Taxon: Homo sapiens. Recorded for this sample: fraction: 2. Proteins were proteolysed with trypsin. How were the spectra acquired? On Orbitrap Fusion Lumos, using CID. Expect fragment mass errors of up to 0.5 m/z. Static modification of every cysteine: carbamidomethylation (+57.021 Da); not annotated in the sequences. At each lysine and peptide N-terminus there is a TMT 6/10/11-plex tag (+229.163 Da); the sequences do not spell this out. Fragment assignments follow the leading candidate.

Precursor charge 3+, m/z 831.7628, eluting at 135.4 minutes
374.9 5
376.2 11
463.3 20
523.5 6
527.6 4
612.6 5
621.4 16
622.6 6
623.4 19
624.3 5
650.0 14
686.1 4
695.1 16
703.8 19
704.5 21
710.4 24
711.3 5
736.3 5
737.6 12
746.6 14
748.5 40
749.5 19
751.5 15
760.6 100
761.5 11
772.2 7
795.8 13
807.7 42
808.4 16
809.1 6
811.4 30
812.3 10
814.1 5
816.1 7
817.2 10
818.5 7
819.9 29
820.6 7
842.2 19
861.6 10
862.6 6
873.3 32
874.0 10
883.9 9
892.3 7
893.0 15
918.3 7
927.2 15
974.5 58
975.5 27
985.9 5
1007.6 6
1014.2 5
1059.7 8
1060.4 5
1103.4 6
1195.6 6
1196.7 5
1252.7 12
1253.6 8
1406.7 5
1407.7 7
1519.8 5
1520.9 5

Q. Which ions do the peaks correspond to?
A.
- 376.2: y1 +K
- 463.3: y2 +S
- 623.4: y3 +C
- 710.4: y4 +S
- 811.4: y5 +T
- 974.5: y6 +Y
- 621.4: y9(2+) +PGI
- 650.0: y10(2+) +G
- 818.5: b6
- 1195.6: b9 +FDD
- 1252.7: b10 +G
- 1406.7: b12 +PG
- 703.8: b12(2+)
- 1519.8: b13 +I
- 760.6: b13(2+)
- 842.2: b14(2+) +Y
- 1059.7: b18(2+)
- 695.1: b12-H2O(2+)
- 751.5: b13-H2O(2+)
- 927.2: b16-H2O(2+)
- 883.9: b15-H2O(2+) or b15-NH3(2+)
- 624.3: y3 13C
- 711.3: y4 13C
- 812.3: y5 13C
- 975.5: y6 13C
- 1196.7: b9 13C
- 1253.6: b10 13C
- 1520.9: b13 13C

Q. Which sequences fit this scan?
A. LALGSFFDDGPGIYTSCSK
ID confidence: 0.99

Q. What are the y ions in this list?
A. y1, y2, y3, y4, y5, y6, y9 and y10.